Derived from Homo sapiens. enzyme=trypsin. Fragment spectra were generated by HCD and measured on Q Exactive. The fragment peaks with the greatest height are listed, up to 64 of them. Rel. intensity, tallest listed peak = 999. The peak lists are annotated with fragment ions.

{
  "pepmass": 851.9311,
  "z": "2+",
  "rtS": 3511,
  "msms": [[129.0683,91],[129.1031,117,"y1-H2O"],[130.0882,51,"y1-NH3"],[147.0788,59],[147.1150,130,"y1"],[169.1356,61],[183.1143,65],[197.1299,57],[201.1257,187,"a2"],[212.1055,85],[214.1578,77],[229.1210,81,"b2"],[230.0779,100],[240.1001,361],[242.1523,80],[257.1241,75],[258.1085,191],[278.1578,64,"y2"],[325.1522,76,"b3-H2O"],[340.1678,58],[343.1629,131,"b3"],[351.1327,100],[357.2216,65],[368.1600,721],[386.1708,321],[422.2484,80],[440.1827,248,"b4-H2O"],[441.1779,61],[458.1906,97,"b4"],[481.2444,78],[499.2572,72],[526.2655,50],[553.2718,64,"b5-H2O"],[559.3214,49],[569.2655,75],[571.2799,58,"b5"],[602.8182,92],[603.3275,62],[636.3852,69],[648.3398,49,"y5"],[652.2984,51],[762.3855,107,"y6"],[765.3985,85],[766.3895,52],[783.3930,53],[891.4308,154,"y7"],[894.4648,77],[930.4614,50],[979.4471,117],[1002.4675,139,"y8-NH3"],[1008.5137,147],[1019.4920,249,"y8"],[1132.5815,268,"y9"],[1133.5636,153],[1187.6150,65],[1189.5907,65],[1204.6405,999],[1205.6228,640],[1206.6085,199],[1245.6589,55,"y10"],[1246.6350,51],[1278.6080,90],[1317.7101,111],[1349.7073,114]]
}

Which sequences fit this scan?
EVNDLLQENEQLMK - very high
Probable co-eluting peptide: EQQLPVNEETLFQK, 2+, precursor 851.95. Ions: 258.1085 (b2), 386.1708 (b3), 499.2572 (b4), 894.4648 (y7), 1008.5137 (y8), 1317.7101 (y11)